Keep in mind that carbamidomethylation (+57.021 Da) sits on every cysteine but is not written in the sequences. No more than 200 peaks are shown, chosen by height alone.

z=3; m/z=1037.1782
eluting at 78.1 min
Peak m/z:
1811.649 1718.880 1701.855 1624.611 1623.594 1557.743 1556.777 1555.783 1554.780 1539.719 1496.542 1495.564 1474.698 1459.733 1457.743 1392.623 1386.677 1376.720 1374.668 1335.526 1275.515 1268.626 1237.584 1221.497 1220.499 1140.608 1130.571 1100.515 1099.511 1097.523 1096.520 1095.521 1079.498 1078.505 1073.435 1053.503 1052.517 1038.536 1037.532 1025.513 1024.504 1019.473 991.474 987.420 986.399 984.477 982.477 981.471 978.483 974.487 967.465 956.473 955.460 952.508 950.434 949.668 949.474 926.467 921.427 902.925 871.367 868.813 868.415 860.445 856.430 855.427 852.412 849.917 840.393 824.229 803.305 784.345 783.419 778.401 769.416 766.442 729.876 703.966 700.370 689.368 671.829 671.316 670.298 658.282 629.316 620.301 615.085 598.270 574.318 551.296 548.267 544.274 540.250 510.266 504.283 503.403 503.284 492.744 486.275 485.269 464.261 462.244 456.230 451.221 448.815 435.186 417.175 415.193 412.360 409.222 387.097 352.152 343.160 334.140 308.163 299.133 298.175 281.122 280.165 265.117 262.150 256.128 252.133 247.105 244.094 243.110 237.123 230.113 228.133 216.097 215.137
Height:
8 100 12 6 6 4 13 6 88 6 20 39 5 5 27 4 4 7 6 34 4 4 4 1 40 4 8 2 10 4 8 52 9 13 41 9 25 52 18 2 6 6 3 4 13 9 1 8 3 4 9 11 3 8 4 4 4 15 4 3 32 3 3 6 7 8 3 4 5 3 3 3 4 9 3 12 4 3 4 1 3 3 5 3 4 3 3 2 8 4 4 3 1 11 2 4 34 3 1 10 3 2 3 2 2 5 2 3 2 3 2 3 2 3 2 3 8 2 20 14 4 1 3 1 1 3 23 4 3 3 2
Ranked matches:
  VGGIHSNTSNQPVTYPPGYTIASGHAPGTTK | very likely
PTMs: none | Molecular formula: C136H209N39O45 | Calculated mass: 3108.5265 Da | Error: -4.4 ppm | Matched intensity: 30% | Bond coverage: 11 of 30 | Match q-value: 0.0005 | Precursor neutral mass: 3108.513 Da
Assigned peaks:
1554.780	y(16)+
1095.521	b(11)+
503.284	y(5)+
1457.743	y(15)+
280.165	int. PVT-H2O
926.467	y(10)+
1078.505	b(11)-NH3+
485.269	y(5)-H2O+
967.465	b(10)+
574.318	y(6)+
298.175	int. PVT
855.427	y(9)+
1096.520	b(11)+ 13C
856.430	y(9)+ 13C
1555.783	y(16)+ 13C
1374.668	b(14)-H2O+
950.434	b(10)-NH3+
1140.608	y(12)+
548.267	b(11)++
551.296	b(6)+
1097.523	b(11)+ 13C2
1268.626	b(25)++
228.133	int. GGI
464.261	b(5)+
252.133	int. PPG
216.097	int. ASG
671.829	y(14)-H2O++
417.175	int. NTSN
504.283	y(5)+ 13C
256.128	int. PGT
486.275	y(5)-H2O+ 13C

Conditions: The material is from Schistosoma mansoni. Recorded for this sample: material: male posterior third (back end); time: adult, 45 days after mouse infection; sex: male. The digesting enzyme was trypsin.